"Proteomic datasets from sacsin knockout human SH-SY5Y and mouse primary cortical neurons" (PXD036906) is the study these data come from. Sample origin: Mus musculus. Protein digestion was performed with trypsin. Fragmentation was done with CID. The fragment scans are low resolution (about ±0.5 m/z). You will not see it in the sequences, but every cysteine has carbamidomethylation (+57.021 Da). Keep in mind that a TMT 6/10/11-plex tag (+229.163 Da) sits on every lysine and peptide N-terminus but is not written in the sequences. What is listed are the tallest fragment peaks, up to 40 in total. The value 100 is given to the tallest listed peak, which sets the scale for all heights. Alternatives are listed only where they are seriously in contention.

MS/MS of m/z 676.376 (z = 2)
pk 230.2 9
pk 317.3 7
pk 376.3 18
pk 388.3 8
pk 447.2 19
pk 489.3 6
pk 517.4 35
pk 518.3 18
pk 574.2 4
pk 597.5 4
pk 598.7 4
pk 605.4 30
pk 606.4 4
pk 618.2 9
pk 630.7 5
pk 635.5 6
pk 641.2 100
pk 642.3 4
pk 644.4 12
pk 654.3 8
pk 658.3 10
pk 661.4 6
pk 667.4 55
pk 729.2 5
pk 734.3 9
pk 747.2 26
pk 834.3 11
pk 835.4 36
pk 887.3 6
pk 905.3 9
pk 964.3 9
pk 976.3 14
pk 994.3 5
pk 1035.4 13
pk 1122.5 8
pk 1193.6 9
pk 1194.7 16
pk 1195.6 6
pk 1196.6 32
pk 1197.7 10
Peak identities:
m/z 317.3: b_1+
m/z 376.3: y_1+
m/z 388.3: b_2+
m/z 447.2: y_2+
m/z 489.3: a_3+
m/z 517.4: b_3+
m/z 605.4: y_4+
m/z 606.4: y_4+ 13C
m/z 618.2: b_4+
m/z 667.4: p-H2O++
m/z 729.2: b_5-H2O+
m/z 734.3: y_5+
m/z 747.2: b_5+
m/z 834.3: b_6+
m/z 835.4: y_6+
m/z 887.3: b_7-H2O+
m/z 905.3: b_7+
m/z 964.3: y_7+
m/z 976.3: b_8+
m/z 1035.4: y_8+
Candidates, best first:
1. SAETESAAK [0.99]
Modified residues: only the fixed ones; Backbone bonds with an ion: 8 of 8; Measured neutral mass: 1350.737 Da; Termini: one end was not made by the enzyme; Order taken from the database: none